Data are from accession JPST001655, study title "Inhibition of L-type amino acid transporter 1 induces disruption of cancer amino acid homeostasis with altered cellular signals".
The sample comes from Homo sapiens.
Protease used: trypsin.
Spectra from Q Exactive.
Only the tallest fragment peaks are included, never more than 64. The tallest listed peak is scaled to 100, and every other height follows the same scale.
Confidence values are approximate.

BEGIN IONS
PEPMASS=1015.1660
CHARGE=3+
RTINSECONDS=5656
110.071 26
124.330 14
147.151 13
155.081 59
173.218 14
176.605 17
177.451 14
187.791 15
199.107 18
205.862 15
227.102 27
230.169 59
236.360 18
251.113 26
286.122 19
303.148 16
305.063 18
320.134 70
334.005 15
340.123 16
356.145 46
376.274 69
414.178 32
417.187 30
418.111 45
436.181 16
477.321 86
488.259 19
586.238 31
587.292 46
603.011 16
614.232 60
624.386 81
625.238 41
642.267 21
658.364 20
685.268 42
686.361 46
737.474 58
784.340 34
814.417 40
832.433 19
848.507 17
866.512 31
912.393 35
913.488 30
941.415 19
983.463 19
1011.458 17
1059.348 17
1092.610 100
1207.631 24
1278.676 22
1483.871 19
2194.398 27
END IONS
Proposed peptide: (+42.01)-AHS(+79.97)PVAVQVPGMQNNIADPEELFTK(+229.16) - 0.99
Formula: C128[13C]4H209N33[15N]O44PS | Theoretical neutral mass: 3042.4725 Da | Mass error: +1.2 ppm | Intensity explained: 79% | Bonds covered: 15 of 24 | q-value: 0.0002 | Protein: Serine/threonine-protein kinase 26 (STK26, Q9P289) | Location: 2-26 | Precursor neutral mass: 3042.476 Da | Residues the ladder does not order: A1-H2, P4-V5, P10-I16, P19-E20
Fragment ions:
376.274 → y(1)
477.321 → y(2)
624.386 → y(3)
737.474 → y(4)
866.512 → y(5)
1092.610 → y(7)
1207.631 → y(8)
1278.676 → y(9)
251.113 → b(2)
418.111 → b(3)
614.232 → b(5)
685.268 → b(6)
784.340 → b(7)
912.393 → b(8)
1011.458 → b(9)
848.507 → y(5)-18
320.134 → b(3)-98
417.187 → b(4)-98
587.292 → b(6)-98
686.361 → b(7)-98
814.417 → b(8)-98
913.488 → b(9)-98
586.238 → a(5)
983.463 → a(9)
155.081 → internal PG
199.107 → internal PE-28
227.102 → internal PE
286.122 → internal PGM
305.063 → internal HS(+79.97)
356.145 → internal PEE
414.178 → internal PGMQ
642.267 → internal PGMQNN
110.071 → immonium H
230.169 → whole tag